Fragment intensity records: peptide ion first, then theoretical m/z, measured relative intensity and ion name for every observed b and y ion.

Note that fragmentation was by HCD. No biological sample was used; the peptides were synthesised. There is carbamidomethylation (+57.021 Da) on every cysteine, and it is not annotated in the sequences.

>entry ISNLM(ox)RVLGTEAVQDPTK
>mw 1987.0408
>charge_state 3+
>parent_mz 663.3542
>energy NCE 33
    147.113	30 = y1+
    201.123	31 = b2+
    248.160	9 = y2+
    315.166	12 = b3+
    345.213	100 = y3+
    366.197	3 = b6++
    460.240	24 = y4+
    588.299	27 = y5+
    687.367	24 = y6+
    707.388	5 = y13++
    731.387	9 = b6+
    758.404	46 = y7+
    780.906	9 = y14++
    830.455	17 = b7+
    837.448	10 = y15++
    887.447	21 = y8+
    894.470	20 = y16++
    937.986	47 = y17++
    988.495	4 = y9+
    1045.516	35 = y10+
    1101.609	4 = b10+
    1158.600	9 = y11+

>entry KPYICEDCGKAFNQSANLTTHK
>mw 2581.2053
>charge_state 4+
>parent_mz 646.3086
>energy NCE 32
    147.113	18 = y1+
    226.155	24 = b2+
    284.172	37 = y2+
    331.670	8 = b5++
    357.201	7 = y6++
    385.219	30 = y3+
    389.218	11 = b3+
    392.719	7 = y7++
    453.705	7 = b7++
    486.267	61 = y4+
    487.260	10 = y13+++
    502.302	44 = b4+
    528.571	8 = b13+++
    599.351	35 = y5+
    626.278	10 = b10++
    640.967	6 = y17+++
    661.797	21 = b11++
    713.394	100 = y6+
    735.331	43 = b12++
    758.897	6 = y14++
    784.431	51 = y7+
    791.376	16 = b6+
    792.353	41 = b13++
    838.912	7 = y15++
    856.382	10 = b14++
    871.463	39 = y8+
    896.426	5 = y16++
    906.403	34 = b7+
    992.438	9 = b17++
    1040.962	8 = y18++
    1066.433	12 = b8+
    1123.455	13 = b9+

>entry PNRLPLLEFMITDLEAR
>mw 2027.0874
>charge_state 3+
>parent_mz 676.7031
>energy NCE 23
    175.119	3 = y1+
    212.103	1 = b2+
    246.156	8 = y2+
    289.674	1 = b5++
    346.216	7 = b6++
    352.682	1 = y6++
    375.199	8 = y3+
    402.758	10 = b7++
    409.224	10 = y7++
    467.279	46 = b8++
    474.745	6 = y8++
    481.288	3 = b4+
    488.283	14 = y4+
    540.814	76 = b9++
    548.279	9 = y9++
    603.310	35 = y5+
    606.334	65 = b10++
    612.800	1 = y10++
    662.876	34 = b11++
    691.425	10 = b6+
    704.357	100 = y6+
    713.400	15 = b12++
    770.913	10 = b13++
    774.411	1 = y13++
    804.509	12 = b7+
    817.441	71 = y7+
    827.455	3 = b14++
    891.977	2 = b15++
    933.552	29 = b8+
    948.482	32 = y8+
    966.025	2 = y16++
    1080.620	15 = b9+
    1095.550	18 = y9+
    1211.661	15 = b10+
    1224.593	6 = y10+
    1324.745	1 = b11+

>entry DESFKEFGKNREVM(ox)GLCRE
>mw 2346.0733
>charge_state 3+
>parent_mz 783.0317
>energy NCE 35
    148.060	19 = y1+
    245.077	100 = b2+
    304.162	4 = y2+
    332.109	53 = b3+
    464.192	4 = y3+
    577.276	4 = y4+
    634.298	11 = y5+
    640.298	4 = y10++
    704.345	6 = y11++
    732.856	10 = y12++
    736.315	11 = b6+
    783.881	64 = b13++
    806.390	25 = y13++
    870.911	18 = y14++
    934.959	9 = y15++

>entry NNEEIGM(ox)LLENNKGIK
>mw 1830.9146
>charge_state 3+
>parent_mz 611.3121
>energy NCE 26
    147.113	6 = y1+
    229.093	31 = b2+
    260.197	1 = y2+
    317.218	4 = y3+
    337.203	1 = y6++
    358.136	12 = b3+
    401.725	3 = y7++
    458.267	4 = y8++
    487.178	6 = b4+
    514.809	5 = y9++
    559.356	1 = y5+
    588.326	4 = y10++
    616.837	100 = y11++
    673.379	72 = y12++
    737.900	69 = y13++
    802.422	90 = y14++
    804.319	1 = b7+
    859.443	17 = y15++
    915.526	9 = y8+
    917.403	1 = b8+
    1028.610	5 = y9+
    1232.667	2 = y11+

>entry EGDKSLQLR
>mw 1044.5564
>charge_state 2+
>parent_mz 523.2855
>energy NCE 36
    175.119	19 = y1+
    187.071	1 = b2+
    288.203	12 = y2+
    302.098	1 = b3+
    372.740	11 = y6++
    416.262	20 = y3+
    430.193	1 = b4+
    430.253	4 = y7++
    458.764	9 = y8++
    517.225	2 = b5+
    529.346	33 = y4+
    616.378	100 = y5+
    630.309	1 = b6+
    744.473	14 = y6+
    758.368	1 = b7+
    859.500	6 = y7+
    916.521	3 = y8+

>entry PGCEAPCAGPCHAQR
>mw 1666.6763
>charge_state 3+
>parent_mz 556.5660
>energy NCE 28
    155.081	22 = b2+
    175.119	7 = y1+
    256.140	5 = y4++
    303.178	6 = y2+
    315.112	20 = b3+
    374.215	13 = y3+
    384.682	30 = y6++
    413.193	26 = y7++
    444.155	20 = b4+
    448.711	15 = y8++
    511.274	18 = y4+
    515.192	34 = b5+
    577.253	100 = y10++
    612.772	55 = y11++
    677.293	37 = y12++
    747.290	7 = b14++
    757.308	43 = y13++
    768.357	27 = y6+
    772.275	11 = b7+
    785.819	82 = y14++
    825.378	32 = y7+
    843.312	7 = b8+
    896.416	15 = y8+
    900.334	9 = b9+
    1153.499	9 = y10+

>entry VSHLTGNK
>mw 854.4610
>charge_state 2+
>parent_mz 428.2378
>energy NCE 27
    147.113	16 = y1+
    187.108	9 = b2+
    261.156	3 = y2+
    318.177	11 = y3+
    324.167	17 = b3+
    335.188	100 = y6++
    378.704	81 = y7++
    419.225	37 = y4+
    437.251	11 = b4+
    532.309	33 = y5+
    669.368	18 = y6+
    756.400	19 = y7+

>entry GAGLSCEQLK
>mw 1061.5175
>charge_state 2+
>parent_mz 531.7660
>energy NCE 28
    129.066	10 = b2+
    147.113	8 = y1+
    186.087	17 = b3+
    260.197	4 = y2+
    299.171	8 = b4+
    339.168	1 = y5++
    382.684	8 = y6++
    386.203	3 = b5+
    388.255	3 = y3+
    439.226	5 = y7++
    467.737	6 = y8++
    503.255	3 = y9++
    517.298	6 = y4+
    546.234	1 = b6+
    675.277	1 = b7+
    677.329	19 = y5+
    764.361	100 = y6+
    803.335	1 = b8+
    877.445	6 = y7+
    934.466	25 = y8+

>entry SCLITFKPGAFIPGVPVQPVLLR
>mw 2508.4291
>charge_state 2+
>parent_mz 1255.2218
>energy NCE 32
    175.119	5 = y1+
    248.070	30 = b2+
    288.203	2 = y2+
    361.154	58 = b3+
    401.287	2 = y3+
    474.238	15 = b4+
    575.286	16 = b5+
    597.408	9 = y5+
    722.354	5 = b6+
    725.467	2 = y6+
    830.501	1 = y16++
    850.449	2 = b7+
    894.548	8 = y17++
    921.588	23 = y8+
    947.502	3 = b8+
    968.083	2 = y18++
    1004.523	1 = b9+
    1018.606	3 = y19++
    1075.148	1 = y20++
    1077.678	2 = y10+
    1174.731	52 = y11+
    1222.629	2 = b11+
    1287.815	7 = y12+
    1335.713	5 = b12+
    1434.883	10 = y13+
    1505.920	3 = y14+
    1562.942	7 = y15+
    1588.856	2 = b15+
    1659.995	100 = y16+
    1788.089	8 = y17+
    1935.158	2 = y18+